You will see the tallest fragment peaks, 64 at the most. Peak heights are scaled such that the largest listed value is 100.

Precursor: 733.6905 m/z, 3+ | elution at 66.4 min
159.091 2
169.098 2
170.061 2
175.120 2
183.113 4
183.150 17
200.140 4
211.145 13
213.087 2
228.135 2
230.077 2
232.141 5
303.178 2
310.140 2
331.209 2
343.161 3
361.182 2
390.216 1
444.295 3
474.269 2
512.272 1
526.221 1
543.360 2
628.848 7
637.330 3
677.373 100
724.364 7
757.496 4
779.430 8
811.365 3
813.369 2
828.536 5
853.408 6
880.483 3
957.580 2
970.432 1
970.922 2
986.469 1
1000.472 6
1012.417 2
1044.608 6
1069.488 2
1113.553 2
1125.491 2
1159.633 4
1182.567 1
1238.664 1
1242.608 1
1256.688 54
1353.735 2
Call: QVQDQTEKELFESYIEGR (prob. 99%)
Modifications: none
Elemental formula: C95H147N25O35
Precursor error: +0.2 ppm
Intensity explained: 15%
Bonds covered: 11 of 17
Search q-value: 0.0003
Protein: Prothrombin (F2, P00735)
Organism: Bos taurus
Measured neutral mass: 2198.050 Da
Marked peaks: 175.120 is y(1); 200.140 is a(2); 228.135 is b(2); 232.141 is y(2); 361.182 is y(3); 474.269 is y(4); 637.330 is y(5); 724.364 is y(6); 811.365 is b(7)-H2O; 853.408 is y(7); 986.469 is y(16)²⁺; 1000.472 is y(8); 1069.488 is b(9)-NH3; 1113.553 is y(9); 1182.567 is b(10)-NH3; 1242.608 is y(10)

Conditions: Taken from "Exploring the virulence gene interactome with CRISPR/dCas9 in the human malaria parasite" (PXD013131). Sample: Plasmodium falciparum 3D7. Experimental condition: strain: 3D7. The protease here was trypsin. Note that the data were acquired on Q Exactive HF-X with HCD fragmentation.